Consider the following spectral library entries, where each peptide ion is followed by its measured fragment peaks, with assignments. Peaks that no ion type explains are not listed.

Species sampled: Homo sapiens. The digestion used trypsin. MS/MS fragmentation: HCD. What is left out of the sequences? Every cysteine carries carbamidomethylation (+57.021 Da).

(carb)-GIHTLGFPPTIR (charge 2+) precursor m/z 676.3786
110.072 100 imm(H)
112.088 3 imm(R-NH3)
120.081 11 imm(F)
158.092 3 y1-NH3+
175.119 26 y1+
214.119 3 b2+
215.138 5 TL internal
239.113 14 HT internal
251.151 6 IH internal
288.202 6 y2+
323.180 2 a3+
351.177 19 b3+
409.245 6 PPTI internal
434.217 11 b4-H2O+
452.226 11 b4+
547.296 6 b5-H2O+
560.815 15 y10-H2O++
566.330 13 y5-NH3+
583.355 26 y5+
622.333 3 b6+
667.366 3 parent-H2O++
787.445 34 y7+
900.529 29 y8+
1001.578 30 y9+
Estimated confidence: confident

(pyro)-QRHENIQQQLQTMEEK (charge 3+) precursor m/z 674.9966
129.103 13 y1-H2O+
130.087 8 y1-NH3+
147.114 10 y1+
242.151 9 IQ internal
257.126 11 QQ internal
258.147 21 y2-H2O+
261.092 5 ME internal
268.142 24 b2+
276.158 16 y2+
316.138 6 b5-NH3++
324.648 44 b5++
381.191 20 b6++
387.190 20 b3-H2O+
405.201 26 b3+
436.708 8 b7-NH3++
445.220 26 b7++
500.736 9 b8-NH3++
509.249 24 b8++
534.246 20 b4+
536.242 16 y4+
558.777 5 y9-H2O++
559.276 6 y9-H2O++ isotope
564.765 8 b9-NH3++
565.270 9 b9-NH3++ isotope
573.280 25 b9++
631.262 12 b5-NH3+
637.289 40 y5+
648.288 100 b5+
733.377 51 a6+
747.337 11 y6-H2O+
748.323 31 y6-NH3+
761.372 60 b6+
765.348 21 y6+
861.434 8 a7+
878.432 42 y7+
889.431 46 b7+
989.474 21 y8-NH3+
1006.494 11 y8+
1017.492 16 b8+
1117.523 22 y9-NH3+
1145.554 8 b9+
1245.581 7 y10-NH3+
Estimated confidence: confident

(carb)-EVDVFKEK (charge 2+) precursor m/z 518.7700
72.082 41 imm(V)
84.045 16 imm(E-H2O)
84.082 33 imm(K-NH3)
101.108 3 imm(K)
102.056 48 imm(E)
120.081 22 imm(F)
129.103 60 y1-H2O+
130.087 17 y1-NH3+
145.061 44 a1+
147.113 20 y1+
173.056 100 b1+
187.108 10 VD-CO internal
215.103 9 VD internal
258.145 12 y2-H2O+
272.124 4 b2+
276.156 7 y2+
276.171 17 FK internal
314.170 6 VDV internal
325.698 3 y5++
383.210 3 y6++
387.151 6 b3+
404.252 14 y3+
405.213 6 FKE internal
551.320 24 y4+
650.391 13 y5+
765.415 23 y6+
864.477 8 y7+
Estimated confidence: confident